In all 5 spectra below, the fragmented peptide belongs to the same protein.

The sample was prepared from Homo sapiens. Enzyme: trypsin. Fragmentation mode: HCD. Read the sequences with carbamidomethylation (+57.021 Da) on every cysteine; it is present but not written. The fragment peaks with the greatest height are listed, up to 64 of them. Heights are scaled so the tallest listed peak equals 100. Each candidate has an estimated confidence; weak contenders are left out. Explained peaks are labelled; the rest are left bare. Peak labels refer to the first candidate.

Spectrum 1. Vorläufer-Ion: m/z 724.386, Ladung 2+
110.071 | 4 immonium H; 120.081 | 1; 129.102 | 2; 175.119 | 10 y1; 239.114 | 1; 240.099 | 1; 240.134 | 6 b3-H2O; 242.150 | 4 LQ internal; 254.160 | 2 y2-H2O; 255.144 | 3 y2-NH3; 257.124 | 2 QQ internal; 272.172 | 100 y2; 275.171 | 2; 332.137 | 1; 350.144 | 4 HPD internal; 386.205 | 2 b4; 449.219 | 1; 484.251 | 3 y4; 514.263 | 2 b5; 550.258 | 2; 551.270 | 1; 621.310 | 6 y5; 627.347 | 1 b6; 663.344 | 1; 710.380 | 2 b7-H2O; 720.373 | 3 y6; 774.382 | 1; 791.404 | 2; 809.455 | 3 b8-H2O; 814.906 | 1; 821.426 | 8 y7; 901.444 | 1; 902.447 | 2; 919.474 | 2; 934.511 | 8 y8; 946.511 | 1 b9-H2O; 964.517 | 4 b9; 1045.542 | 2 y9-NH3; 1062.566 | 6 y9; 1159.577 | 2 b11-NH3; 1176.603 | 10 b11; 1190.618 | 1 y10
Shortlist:
1. GSLQQLTVHPDPR (99%)

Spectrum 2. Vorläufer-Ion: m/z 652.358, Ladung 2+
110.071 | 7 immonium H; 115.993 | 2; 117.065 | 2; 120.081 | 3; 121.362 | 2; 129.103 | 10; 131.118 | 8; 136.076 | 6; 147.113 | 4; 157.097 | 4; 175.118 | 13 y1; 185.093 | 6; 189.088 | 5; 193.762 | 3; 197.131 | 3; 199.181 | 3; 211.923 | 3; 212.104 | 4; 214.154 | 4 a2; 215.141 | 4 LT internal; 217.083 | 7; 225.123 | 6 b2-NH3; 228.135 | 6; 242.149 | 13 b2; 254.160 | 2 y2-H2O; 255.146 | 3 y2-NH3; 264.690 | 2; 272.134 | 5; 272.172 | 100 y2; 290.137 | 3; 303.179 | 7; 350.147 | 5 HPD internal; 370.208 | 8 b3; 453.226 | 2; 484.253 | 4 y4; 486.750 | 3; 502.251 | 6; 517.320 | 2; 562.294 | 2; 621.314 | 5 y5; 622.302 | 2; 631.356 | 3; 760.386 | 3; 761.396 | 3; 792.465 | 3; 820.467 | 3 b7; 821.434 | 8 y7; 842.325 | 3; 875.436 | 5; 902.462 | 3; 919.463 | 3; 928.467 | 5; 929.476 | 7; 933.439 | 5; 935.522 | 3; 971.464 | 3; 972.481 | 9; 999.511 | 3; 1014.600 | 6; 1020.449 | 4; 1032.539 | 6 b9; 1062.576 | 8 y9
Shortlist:
1. LQQLTVHPDPR (99%)

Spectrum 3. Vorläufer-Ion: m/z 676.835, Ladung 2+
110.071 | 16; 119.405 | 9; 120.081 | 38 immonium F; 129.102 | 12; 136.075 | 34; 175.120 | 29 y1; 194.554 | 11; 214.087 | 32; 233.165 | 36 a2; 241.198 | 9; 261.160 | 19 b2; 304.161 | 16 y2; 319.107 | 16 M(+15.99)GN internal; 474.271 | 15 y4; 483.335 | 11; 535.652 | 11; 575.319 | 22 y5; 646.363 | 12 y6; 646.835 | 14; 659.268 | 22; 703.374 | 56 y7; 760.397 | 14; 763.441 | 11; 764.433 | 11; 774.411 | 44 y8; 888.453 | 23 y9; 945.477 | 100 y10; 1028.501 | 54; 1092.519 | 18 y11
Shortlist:
1. IFM(+15.99)GNAGATGLER (99%)

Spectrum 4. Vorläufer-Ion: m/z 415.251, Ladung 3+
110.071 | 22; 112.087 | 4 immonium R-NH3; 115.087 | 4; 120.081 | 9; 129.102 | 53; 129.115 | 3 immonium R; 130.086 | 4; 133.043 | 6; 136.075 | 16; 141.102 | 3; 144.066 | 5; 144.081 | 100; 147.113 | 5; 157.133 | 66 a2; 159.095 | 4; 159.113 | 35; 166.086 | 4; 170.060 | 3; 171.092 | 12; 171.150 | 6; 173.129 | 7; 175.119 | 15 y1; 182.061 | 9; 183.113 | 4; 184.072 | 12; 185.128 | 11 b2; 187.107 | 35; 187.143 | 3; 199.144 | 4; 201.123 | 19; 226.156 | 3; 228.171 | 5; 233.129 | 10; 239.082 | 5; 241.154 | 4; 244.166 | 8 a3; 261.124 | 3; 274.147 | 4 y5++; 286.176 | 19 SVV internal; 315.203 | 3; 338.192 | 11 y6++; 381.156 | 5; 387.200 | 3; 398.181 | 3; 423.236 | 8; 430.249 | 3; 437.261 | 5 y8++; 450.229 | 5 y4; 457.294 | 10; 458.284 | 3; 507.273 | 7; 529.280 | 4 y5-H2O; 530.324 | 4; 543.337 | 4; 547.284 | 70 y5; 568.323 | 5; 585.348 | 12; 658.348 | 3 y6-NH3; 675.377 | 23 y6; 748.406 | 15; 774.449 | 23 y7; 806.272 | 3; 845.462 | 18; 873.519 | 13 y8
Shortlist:
1. AISVVVKPSSTR (99%)

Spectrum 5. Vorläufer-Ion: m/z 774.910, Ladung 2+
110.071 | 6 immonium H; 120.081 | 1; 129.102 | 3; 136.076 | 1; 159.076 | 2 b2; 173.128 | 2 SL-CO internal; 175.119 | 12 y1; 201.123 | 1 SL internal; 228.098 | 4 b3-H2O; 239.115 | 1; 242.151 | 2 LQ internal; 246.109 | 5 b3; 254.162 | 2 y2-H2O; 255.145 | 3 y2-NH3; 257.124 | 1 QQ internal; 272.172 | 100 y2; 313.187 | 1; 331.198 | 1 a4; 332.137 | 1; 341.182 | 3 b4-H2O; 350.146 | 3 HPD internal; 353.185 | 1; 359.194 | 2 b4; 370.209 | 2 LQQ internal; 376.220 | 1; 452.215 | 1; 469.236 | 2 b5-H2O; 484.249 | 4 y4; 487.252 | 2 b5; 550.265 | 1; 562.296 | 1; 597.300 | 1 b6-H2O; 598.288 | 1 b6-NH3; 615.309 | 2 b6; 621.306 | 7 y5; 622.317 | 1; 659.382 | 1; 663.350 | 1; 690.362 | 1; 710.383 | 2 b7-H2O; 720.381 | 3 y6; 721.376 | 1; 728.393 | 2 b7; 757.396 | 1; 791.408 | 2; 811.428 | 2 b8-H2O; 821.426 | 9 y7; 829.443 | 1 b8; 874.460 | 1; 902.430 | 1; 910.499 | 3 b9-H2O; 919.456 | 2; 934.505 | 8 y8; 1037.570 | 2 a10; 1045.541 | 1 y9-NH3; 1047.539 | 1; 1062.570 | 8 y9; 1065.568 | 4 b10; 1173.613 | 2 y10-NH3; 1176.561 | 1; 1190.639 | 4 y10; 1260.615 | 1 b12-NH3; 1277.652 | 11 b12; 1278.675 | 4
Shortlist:
1. TGSLQQLTVHPDPR (99%)

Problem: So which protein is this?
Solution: Collagen alpha-1(XV) chain (COL15A1, P39059).

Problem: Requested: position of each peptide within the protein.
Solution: AISVVVKPSSTR (92-103), IFMGNAGATGLER (202-214), TGSLQQLTVHPDPR (216-229), GSLQQLTVHPDPR (217-229), LQQLTVHPDPR (219-229).

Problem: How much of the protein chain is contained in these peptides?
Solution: A total of 39 of 1388 residues (3%).